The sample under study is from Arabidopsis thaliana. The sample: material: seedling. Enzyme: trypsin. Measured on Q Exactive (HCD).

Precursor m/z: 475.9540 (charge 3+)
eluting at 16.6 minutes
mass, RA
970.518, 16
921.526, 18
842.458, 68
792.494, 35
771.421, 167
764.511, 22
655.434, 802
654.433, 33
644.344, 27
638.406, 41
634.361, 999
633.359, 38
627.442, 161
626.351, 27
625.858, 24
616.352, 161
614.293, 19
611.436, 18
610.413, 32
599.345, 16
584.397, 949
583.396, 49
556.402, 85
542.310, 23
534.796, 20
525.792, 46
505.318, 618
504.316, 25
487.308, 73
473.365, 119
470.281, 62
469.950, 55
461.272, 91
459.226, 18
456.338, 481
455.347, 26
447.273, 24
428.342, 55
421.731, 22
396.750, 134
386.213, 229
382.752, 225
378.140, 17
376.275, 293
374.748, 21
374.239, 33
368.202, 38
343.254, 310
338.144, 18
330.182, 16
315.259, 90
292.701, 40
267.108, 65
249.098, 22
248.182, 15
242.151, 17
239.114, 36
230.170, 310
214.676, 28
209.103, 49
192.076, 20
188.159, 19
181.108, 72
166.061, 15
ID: [TMT6plex]-LIQAHEEK[TMT6plex]
Est. probability: 0.99
Elemental formula: C58[13C]8H110N14[15N]2O18
Theoretical neutral mass: 1424.8393 Da
Precursor mass error: +0.6 ppm
Intensity explained: 86%
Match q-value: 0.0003
Explained peaks: y1 = 376.275; y2 = 505.318; y3 = 634.361; y4 = 771.421; y4 2+ = 386.213; y5 = 842.458; y5 2+ = 421.731; y6 = 970.518; b1 = 343.254; b2 = 456.338; b3 = 584.397; b4 = 655.434; b5 = 792.494; b5 2+ = 396.750; b6 2+ = 461.272; b7 2+ = 525.792; y2-H2O = 487.308; y3-H2O = 616.352; b4-NH3 = 638.406; a1 = 315.259; a2 = 428.342; a3 = 556.402; a4 = 627.442; prec-H2O 3+ = 469.950; prec-NH3 3+ = 470.281; internal AH-CO = 181.108; internal AH = 209.103; internal HE-CO = 239.114; internal IQ = 242.151; internal HE-H2O = 249.098; internal HE = 267.108; internal AHE = 338.144; whole tag = 230.170